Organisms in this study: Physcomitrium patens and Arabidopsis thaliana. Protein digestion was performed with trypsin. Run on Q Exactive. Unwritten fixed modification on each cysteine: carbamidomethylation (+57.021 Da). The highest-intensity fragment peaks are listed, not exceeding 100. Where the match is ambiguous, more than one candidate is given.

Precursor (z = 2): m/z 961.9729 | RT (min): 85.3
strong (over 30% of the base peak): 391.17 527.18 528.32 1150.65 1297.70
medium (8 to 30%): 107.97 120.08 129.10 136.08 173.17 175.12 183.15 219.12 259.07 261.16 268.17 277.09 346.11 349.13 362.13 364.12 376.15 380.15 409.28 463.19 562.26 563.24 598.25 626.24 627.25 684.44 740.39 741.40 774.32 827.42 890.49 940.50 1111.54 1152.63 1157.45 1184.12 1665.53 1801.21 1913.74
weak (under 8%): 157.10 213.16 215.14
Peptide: YSEM[+15.9949]VFPILSPDPAVNK [strong, 90%]
Mods: oxidation on M4 | Monoisotopic mass: 1921.9496 Da | Mass error: -9.5 ppm | Intensity explained: 64% | Bond coverage: 9 of 16 | Source protein: Cytochrome f (petA, Q6YXL3) | Species: Physcomitrium patens
What each peak is:
261.16 y(2)
528.32 y(5)
740.39 y(7)
827.42 y(8)
940.50 y(9)
1150.65 y(11)
1297.70 y(12)
380.15 b(3)
527.18 b(4)
626.24 b(5)
129.10 y(1)-H2O
362.13 b(3)-H2O
598.25 a(5)
259.07 int EM[+15.9949]-H2O
268.17 int PAV
277.09 int EM[+15.9949]
376.15 int EM[+15.9949]V
463.19 int SEM[+15.9949]V
120.08 imm F
136.08 imm Y